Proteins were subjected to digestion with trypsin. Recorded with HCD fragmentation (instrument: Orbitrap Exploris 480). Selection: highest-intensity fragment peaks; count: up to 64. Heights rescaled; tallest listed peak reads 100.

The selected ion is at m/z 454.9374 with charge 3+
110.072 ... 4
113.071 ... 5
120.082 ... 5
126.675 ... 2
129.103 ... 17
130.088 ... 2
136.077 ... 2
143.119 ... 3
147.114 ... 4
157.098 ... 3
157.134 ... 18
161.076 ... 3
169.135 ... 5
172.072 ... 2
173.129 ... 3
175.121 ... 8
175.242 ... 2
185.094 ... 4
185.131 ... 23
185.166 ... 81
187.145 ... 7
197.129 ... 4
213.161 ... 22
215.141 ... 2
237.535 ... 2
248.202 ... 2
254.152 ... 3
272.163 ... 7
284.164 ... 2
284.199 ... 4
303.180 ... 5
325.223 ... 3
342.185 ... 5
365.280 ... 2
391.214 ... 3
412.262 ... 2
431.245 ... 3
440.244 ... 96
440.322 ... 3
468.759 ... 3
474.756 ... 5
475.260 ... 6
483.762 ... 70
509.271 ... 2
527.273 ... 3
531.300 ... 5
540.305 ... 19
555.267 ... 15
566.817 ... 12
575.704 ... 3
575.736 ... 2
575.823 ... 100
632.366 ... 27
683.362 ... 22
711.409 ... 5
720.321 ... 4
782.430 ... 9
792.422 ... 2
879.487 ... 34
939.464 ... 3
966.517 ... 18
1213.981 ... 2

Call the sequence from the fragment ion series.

The precursor ion at m/z 454.9374 carries charge 3+, so its neutral mass is 1361.790 Da.

y series | from C-terminus | start H2O + H+ (19.018):
y1 175.121: +156.103 = R
y2 303.180: +128.059 = Q
y3 440.244: +137.064 = H
y4 555.267: +115.023 = D
y5 683.362: +128.095 = K
y6 782.430: +99.068 = V
y7 879.487: +97.057 = P
y8 966.517: +87.030 = S
What is left from the last y ion to MH+: 396.28 = residues left unassigned

The b series is read from the N-terminus and starts from a proton (1.007):
b2 213.161: +212.154 = a gap that could be L/I + V
b3 284.199: +71.038 = A

Given the precursor mass, the b ion at 284.199 and the y ion at 966.517 break bonds that are 113.09 apart: L/I

The steps fix [212.154]ALSPVKDHQR, where a mass stands for residues that they leave open. Read L as L or I.

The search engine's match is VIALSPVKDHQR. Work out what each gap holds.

Gap 212.154 -> VI (212.152)
The whole peptide comes to 1361.778 Da, against 1361.790 measured.

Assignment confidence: 99%
Peak assignments: 110.07 -> imm(H), 157.10 -> internal SP-CO, 157.13 -> internal IA-CO, 169.14 -> internal PV-CO, 175.12 -> y1, 185.09 -> internal SP, 185.13 -> internal IA, 185.17 -> a2, 197.13 -> internal PV, 213.16 -> b2, 254.15 -> internal ALS-H2O, 272.16 -> internal ALS, 284.16 -> internal SPV, 284.20 -> b3, 303.18 -> y2, 325.22 -> internal PVK, 342.19 -> y5++, 431.25 -> y7-H2O++, 440.24 -> y3, 474.76 -> y8-H2O++, 475.26 -> y8-H2O++ M+1, 483.76 -> y8++, 531.30 -> y9-H2O++, 540.31 -> y9++, 555.27 -> y4, 566.82 -> y10-H2O++, 575.82 -> y10++, 632.37 -> y11++, 683.36 -> y5, 782.43 -> y6, 879.49 -> y7, 966.52 -> y8